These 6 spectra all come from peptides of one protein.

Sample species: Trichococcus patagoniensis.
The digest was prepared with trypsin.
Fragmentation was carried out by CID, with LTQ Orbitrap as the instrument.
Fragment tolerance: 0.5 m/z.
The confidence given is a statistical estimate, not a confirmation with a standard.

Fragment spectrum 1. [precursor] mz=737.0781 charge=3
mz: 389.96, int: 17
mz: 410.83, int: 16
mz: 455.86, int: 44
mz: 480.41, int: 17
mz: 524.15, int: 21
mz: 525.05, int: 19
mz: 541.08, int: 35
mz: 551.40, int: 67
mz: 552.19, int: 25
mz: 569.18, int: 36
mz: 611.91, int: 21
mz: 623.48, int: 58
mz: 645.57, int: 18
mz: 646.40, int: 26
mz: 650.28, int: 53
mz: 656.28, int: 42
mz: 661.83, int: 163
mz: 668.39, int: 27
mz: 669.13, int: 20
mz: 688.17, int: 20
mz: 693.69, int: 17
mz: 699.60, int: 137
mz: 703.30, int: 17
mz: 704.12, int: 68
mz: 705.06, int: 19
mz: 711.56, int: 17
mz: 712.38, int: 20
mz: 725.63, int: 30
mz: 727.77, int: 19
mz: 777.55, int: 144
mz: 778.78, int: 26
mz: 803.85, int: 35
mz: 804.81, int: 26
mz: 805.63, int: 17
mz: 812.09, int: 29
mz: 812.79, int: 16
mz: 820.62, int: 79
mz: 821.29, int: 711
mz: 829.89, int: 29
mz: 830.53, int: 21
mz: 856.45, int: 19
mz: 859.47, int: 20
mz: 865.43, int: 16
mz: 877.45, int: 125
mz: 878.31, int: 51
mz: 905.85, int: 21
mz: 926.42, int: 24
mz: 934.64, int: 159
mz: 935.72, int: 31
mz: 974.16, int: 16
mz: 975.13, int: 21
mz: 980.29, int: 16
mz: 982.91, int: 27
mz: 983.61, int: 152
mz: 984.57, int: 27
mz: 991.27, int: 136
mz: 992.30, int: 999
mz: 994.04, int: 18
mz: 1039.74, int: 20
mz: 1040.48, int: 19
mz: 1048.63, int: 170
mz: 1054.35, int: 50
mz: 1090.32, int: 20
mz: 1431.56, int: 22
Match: ILDNISFALNKSDKVAFASR (prob. 99%)
Fragment matches:
569.18 b5
611.91 y11^2
656.28 b6
661.83 y18^3
668.39 y12^2
699.60 y19^3
704.12 y13^2
777.55 y14^2
821.29 y15^2
829.89 b15^2
877.45 y16^2
934.64 y17^2
992.30 y18^2
1048.63 y19^2
1431.56 b13

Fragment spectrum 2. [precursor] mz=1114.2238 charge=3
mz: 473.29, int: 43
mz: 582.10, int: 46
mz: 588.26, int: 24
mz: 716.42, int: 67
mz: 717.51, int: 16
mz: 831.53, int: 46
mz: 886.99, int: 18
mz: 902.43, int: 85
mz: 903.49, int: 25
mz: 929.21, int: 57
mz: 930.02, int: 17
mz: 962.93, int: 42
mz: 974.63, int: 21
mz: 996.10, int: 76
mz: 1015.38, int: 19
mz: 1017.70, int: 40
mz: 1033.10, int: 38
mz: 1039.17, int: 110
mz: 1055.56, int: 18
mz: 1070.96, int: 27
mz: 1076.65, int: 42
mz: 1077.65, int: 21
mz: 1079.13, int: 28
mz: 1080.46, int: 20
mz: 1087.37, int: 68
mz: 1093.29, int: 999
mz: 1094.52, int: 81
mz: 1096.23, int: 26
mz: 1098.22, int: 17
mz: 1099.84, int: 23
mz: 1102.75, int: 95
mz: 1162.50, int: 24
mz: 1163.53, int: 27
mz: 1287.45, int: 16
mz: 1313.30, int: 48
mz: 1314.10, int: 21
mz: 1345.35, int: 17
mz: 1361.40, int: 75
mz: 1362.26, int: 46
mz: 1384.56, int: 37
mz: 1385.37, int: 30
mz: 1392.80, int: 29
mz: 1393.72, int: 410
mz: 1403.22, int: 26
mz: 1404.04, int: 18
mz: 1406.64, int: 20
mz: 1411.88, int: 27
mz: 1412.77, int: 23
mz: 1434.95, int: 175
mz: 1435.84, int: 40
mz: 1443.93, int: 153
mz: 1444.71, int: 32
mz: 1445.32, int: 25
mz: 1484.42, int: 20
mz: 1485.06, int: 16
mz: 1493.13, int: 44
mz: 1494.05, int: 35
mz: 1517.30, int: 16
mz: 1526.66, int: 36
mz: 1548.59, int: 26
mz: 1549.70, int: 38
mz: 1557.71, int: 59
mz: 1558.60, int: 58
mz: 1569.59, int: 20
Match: IIEVTPNGVVDRM(ox)ETTYEDFLADKDVQAR (prob. 99%)
Fragment matches:
473.29 y4
588.26 y5
716.42 y6
717.51 y6 13C
831.53 y7
902.43 y8
903.49 y8 13C
1039.17 y27^3
1102.75 y18^2
1162.50 y10
1163.53 b20^2
1313.30 b23^2
1434.95 b25^2 or y25-H2O^2
1443.93 y25^2
1493.13 y26^2
1557.71 y27^2

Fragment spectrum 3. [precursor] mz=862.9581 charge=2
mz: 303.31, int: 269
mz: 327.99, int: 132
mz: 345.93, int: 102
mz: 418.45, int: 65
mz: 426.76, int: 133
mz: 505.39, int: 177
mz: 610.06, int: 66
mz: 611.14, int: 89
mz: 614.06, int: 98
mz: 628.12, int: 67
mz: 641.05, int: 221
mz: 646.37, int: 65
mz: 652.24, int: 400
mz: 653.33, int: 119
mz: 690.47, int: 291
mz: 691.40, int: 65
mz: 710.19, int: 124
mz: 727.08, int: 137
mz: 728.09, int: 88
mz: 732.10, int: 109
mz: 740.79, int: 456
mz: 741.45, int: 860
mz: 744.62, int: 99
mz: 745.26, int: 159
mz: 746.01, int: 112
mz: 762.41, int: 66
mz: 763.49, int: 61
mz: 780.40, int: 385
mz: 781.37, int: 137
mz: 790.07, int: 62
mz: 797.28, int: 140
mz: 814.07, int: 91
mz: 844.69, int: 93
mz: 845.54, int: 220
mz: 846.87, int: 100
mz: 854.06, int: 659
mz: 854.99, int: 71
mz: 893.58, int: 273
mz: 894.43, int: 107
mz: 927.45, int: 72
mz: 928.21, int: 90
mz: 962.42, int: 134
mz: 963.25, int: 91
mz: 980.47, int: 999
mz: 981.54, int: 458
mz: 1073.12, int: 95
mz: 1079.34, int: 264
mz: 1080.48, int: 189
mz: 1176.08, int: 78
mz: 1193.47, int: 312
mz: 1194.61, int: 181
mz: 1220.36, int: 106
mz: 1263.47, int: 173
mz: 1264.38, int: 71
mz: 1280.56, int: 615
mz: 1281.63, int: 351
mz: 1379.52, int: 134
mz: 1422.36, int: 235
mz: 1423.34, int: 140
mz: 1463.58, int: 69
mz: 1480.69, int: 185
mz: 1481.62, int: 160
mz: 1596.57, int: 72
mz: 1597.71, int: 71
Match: MITVSNVSLQFSDRK (prob. 99%)
Fragment matches:
303.31 y2
327.99 b3-H2O
345.93 b3
418.45 y3
505.39 y4
628.12 b6-H2O
641.05 y11^2
646.37 b6
652.24 y5
653.33 y5 13C
690.47 y12^2
740.79 y13^2
745.26 b7
762.41 y6-H2O
780.40 y6
781.37 y6 13C
790.07 b14^2
797.28 y14^2
854.06 prec-H2O^2
893.58 y7
894.43 y7 13C
927.45 b9-H2O
962.42 y8-H2O
963.25 y8-H2O 13C
980.47 y8
981.54 y8 13C
1079.34 y9
1080.48 y9 13C
1193.47 y10
1194.61 y10 13C
1220.36 b11
1263.47 y11-NH3
1264.38 y11-NH3 13C
1280.56 y11
1281.63 y11 13C
1379.52 y12
1422.36 b13
1423.34 b13 13C
1463.58 y13-NH3
1480.69 y13
1481.62 y13 13C

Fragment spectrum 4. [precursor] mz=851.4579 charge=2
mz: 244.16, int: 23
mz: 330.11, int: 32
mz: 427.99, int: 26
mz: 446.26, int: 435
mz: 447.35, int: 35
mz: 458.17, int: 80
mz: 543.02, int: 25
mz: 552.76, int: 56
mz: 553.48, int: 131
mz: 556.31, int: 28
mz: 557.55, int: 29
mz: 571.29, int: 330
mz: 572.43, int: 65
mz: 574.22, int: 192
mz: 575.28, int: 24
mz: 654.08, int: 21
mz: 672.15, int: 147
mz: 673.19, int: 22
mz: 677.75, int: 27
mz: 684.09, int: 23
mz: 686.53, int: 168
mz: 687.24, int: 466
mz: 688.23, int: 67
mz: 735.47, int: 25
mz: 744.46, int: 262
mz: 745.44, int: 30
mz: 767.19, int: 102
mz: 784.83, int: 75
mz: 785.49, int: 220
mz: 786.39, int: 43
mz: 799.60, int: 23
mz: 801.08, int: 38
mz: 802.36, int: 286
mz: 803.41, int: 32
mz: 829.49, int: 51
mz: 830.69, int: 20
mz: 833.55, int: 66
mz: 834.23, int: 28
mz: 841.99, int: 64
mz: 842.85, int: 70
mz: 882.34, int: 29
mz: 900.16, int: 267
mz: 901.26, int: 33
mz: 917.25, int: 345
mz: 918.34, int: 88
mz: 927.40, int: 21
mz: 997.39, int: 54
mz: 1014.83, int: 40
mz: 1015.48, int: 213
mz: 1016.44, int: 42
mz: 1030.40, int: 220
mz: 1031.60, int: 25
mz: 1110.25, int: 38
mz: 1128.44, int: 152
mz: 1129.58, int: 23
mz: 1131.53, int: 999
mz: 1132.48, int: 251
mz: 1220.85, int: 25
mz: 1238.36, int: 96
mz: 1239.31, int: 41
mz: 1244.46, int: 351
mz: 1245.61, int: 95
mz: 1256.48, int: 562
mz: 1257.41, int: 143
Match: TLDKITLDDIQPSSR (prob. 99%)
Fragment matches:
244.16 y2-H2O
330.11 b3
446.26 y4
447.35 y4 13C
458.17 b4
553.48 b5-H2O
571.29 b5
572.43 b5 13C
574.22 y5
575.28 y5 13C
672.15 b6
673.19 b6 13C
687.24 y6
688.23 y6 13C
744.46 y13^2
767.19 b7-H2O
785.49 b7
786.39 b7 13C
801.08 y14^2
802.36 y7
803.41 y7 13C
882.34 b8-H2O
900.16 b8 or y8-NH3
917.25 y8
918.34 y8 13C
997.39 b9-H2O
1015.48 b9
1016.44 b9 13C
1030.40 y9
1128.44 b10
1129.58 b10 13C
1131.53 y10
1132.48 y10 13C
1244.46 y11
1245.61 y11 13C
1256.48 b11
1257.41 b11 13C

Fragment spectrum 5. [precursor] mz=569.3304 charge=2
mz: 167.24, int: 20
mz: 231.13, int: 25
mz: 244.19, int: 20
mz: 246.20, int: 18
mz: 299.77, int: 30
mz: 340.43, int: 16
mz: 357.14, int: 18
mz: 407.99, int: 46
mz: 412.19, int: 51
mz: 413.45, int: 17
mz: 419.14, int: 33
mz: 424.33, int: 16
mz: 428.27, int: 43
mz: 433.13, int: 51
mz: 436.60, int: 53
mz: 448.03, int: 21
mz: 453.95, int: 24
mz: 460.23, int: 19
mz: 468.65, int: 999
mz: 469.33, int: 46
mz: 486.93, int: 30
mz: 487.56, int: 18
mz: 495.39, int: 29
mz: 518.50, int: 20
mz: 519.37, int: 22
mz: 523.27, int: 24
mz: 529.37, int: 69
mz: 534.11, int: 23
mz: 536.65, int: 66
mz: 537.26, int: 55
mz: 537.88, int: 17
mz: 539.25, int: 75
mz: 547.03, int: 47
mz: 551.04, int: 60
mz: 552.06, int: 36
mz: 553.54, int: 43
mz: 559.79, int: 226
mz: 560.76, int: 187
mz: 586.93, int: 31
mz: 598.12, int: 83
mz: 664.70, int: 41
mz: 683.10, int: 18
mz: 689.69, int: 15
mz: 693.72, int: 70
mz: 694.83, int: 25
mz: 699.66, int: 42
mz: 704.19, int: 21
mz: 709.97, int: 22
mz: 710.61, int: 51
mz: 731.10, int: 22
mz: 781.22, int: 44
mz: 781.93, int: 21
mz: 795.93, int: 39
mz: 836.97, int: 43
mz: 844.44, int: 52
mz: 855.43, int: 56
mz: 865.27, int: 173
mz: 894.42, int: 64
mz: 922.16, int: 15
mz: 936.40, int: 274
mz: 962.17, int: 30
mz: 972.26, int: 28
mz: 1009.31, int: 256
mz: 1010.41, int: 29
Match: KDIATTTLFK (prob. 99%)
Fragment matches:
244.19 b2
357.14 b3
428.27 b4
529.37 b5
844.44 b8
894.42 y8
1009.31 y9
1010.41 y9 13C

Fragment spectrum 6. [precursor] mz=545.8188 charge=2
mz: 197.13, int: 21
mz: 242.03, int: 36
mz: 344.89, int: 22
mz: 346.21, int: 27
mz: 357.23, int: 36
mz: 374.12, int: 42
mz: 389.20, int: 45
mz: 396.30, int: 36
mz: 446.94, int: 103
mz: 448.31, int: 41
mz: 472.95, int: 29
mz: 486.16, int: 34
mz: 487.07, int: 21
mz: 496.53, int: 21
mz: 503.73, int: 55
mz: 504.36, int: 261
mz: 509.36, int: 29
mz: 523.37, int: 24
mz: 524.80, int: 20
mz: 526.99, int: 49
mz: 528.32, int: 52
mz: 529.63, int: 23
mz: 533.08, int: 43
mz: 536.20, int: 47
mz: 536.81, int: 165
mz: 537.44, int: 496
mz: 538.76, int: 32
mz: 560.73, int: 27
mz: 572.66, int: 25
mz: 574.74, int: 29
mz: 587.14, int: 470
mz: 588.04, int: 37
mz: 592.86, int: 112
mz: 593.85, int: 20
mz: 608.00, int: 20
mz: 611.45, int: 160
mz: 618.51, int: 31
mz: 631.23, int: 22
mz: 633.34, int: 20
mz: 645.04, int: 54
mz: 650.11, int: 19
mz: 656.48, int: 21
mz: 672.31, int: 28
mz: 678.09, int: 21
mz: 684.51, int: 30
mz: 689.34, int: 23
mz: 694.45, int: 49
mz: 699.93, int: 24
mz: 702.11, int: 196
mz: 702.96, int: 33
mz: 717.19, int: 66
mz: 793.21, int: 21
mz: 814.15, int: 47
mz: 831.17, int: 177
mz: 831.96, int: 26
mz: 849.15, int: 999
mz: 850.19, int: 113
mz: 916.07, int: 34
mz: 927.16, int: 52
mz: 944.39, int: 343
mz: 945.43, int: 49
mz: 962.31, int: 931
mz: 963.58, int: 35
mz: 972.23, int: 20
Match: KLFDNVNLK (prob. 99%)
Fragment matches:
374.12 y3
389.20 b3
486.16 b4-H2O
504.36 b4
536.81 prec-H2O^2
537.44 prec-NH3^2
587.14 y5
588.04 y5 13C
702.11 y6
702.96 y6 13C
717.19 b6
814.15 b7-NH3
831.17 b7
849.15 y7
850.19 y7 13C
944.39 b8
962.31 y8

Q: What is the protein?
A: ATPase subunit of ABC transporter with duplicated ATPase domains (C8U37_1239, A0A2T5IBQ4).

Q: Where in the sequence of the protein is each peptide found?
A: MITVSNVSLQFSDRK (1-15), KLFDNVNLK (15-23), TLDKITLDDIQPSSR (288-302), ILDNISFALNKSDKVAFASR (334-353), KDIATTTLFK (354-363), IIEVTPNGVVDRMETTYEDFLADKDVQAR (507-535).

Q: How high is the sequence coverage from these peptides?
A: A total of 97 of 544 residues (18%).